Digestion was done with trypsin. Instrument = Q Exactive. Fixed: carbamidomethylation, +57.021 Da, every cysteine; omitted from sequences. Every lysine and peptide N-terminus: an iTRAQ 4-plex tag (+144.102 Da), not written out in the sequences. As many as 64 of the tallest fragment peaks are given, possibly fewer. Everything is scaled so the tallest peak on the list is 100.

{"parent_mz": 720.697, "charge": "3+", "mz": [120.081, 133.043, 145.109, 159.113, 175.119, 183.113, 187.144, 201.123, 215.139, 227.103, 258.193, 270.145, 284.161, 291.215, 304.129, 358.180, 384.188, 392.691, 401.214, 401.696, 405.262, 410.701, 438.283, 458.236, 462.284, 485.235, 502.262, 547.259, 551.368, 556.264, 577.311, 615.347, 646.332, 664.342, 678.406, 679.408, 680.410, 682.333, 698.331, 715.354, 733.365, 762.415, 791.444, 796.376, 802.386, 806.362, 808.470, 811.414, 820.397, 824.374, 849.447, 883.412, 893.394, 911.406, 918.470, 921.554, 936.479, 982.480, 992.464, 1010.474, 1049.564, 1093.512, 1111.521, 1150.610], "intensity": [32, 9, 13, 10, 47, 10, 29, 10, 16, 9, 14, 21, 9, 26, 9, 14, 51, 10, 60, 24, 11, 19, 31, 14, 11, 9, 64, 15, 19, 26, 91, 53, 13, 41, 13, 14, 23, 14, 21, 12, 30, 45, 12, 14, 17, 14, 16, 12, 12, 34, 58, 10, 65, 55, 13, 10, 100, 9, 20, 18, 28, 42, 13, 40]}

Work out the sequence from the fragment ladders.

The neutral mass is 2159.069 Da for the 3+ precursor at m/z 720.697.

y-ion ladder, read starting at the C-terminus, from H2O plus a proton (19.018):
y1 175.119: +156.101 = R
y3 401.214: +226.095 = possibly E + P (order not shown)
y4 502.262: +101.048 = T
y5 615.347: +113.085 = L/I
y6 762.415: +147.068 = F
y7 849.447: +87.032 = S
y8 936.479: +87.032 = S
y9 1049.564: +113.085 = L/I
y10 1150.610: +101.046 = T
Gap from the last y ion to MH+: 1009.47 = a gap that this step does not resolve

b ions read from the N-terminal end; the starting point is a proton (1.007):
b1 258.193: +257.186 = L/I with the terminal +144.10
b2 405.262: +147.069 = F
b3 462.284: +57.022 = G
b4 577.311: +115.027 = D
b5 664.342: +87.031 = S
b6 824.374: +160.032 = C(+57.02)
b7 911.406: +87.032 = S
b8 1010.474: +99.068 = V
b9 1111.521: +101.047 = T

Reading, N- to C-terminus: LFGDSCSVTLSSFLT[226.095 Da]R (unresolved stretches are given as masses). L = Leu or Ile.

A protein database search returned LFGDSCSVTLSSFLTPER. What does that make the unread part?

PE accounts for the 226.095 gap (calc. 226.095).
Peptide mass: 2159.069 Da (calculated).

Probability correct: 0.99
Assignments: 120.081 (Imm-F), 133.043 (Imm-C(cam)), 145.109 (cleaved tag), 175.119 (y1), 183.113 (int. VT-H2O), 187.144 (int. TL-CO), 201.123 (int. VT), 215.139 (int. TL), 227.103 (int. PE), 258.193 (b1), 384.188 (y3-NH3), 401.214 (y3), 405.262 (b2), 462.284 (b3), 485.235 (y4-NH3), 502.262 (y4), 577.311 (b4), 615.347 (y5), 646.332 (b5-H2O), 664.342 (b5), 762.415 (y6), 796.376 (a6), 806.362 (b6-H2O), 824.374 (b6), 849.447 (y7), 883.412 (a7), 893.394 (b7-H2O), 911.406 (b7), 918.470 (y8-H2O), 936.479 (y8), 982.480 (a8), 992.464 (b8-H2O), 1010.474 (b8), 1049.564 (y9), 1093.512 (b9-H2O), 1111.521 (b9), 1150.610 (y10)